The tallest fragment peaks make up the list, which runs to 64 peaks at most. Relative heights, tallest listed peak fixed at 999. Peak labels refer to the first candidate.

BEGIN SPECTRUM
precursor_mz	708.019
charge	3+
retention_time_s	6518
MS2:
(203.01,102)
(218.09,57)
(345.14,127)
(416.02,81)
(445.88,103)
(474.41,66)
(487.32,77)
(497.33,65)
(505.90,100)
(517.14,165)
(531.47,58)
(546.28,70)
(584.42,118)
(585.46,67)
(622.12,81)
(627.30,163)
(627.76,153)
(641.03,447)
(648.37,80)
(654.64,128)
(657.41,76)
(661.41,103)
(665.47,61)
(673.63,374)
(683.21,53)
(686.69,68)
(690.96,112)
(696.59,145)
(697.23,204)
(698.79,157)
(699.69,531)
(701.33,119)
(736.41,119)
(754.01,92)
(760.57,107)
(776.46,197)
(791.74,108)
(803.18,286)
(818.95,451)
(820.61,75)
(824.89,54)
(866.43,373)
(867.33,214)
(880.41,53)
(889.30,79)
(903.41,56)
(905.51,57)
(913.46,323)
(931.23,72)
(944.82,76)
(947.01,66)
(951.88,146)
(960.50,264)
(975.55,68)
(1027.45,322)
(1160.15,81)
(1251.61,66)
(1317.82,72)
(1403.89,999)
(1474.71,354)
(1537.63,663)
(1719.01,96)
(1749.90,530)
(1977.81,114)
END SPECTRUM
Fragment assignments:
m/z 203.01: b2
m/z 345.14: a4
m/z 517.14: y5
m/z 546.28: y15(3+)
m/z 584.42: y16(3+)
m/z 622.12: y17(3+)
m/z 627.30: y12(2+)
m/z 641.03: y18(3+)
m/z 648.37: y6
m/z 673.63: b12(2+)
m/z 701.33: y7-H2O or y13(2+)
m/z 760.57: y14-H2O(2+)
m/z 776.46: y8
m/z 803.18: b15(2+)
m/z 818.95: y15(2+)
m/z 866.43: y16-H2O(2+)
m/z 913.46: y9
m/z 951.88: y18-H2O(2+) or y18-NH3(2+)
m/z 960.50: y18(2+)
m/z 1027.45: y10
m/z 1403.89: b13
m/z 1474.71: b14
m/z 1537.63: y14
m/z 1719.01: b16
m/z 1749.90: y16
Interpretation: AMGLLVHFPENHGAMLGATR [99%]
Modifications: none
Formula: C93H148N28O25S2
Theoretical neutral mass: 2121.0612 Da
Share of listed intensity explained: 64%
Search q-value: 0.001
From protein: 2-hydroxyglutaryl-CoA dehydratase, D-component (dnm_025890, A0A975GME0)
Position in protein: 54-73
Taxon: Desulfonema magnum
Measured neutral mass: 2121.035 Da
Order not shown by the fragments: A1-M2, H7-F8, P9-E10, G17-R20

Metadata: The sample was prepared from Desulfonema magnum str. Montpellier. Cell pellets lysed in urea/thiourea buffer, reduced, alkylated, in-solution trypsin digest (1 µg); nanoLC trap-column with 25 cm C18 column, 240 min gradient; captive spray ESI, amaZon speed ETD ion trap, positive mode, top-20 MS/MS. Experimental condition: material: cells; medium: phenylacetate; extract: whole-cell lysate, in-solution tryptic digest (shotgun). Proteins were digested with trypsin. MS instrument: Bruker Daltonics amaZon series. Fragment masses are of low resolution, good to about 0.5 m/z.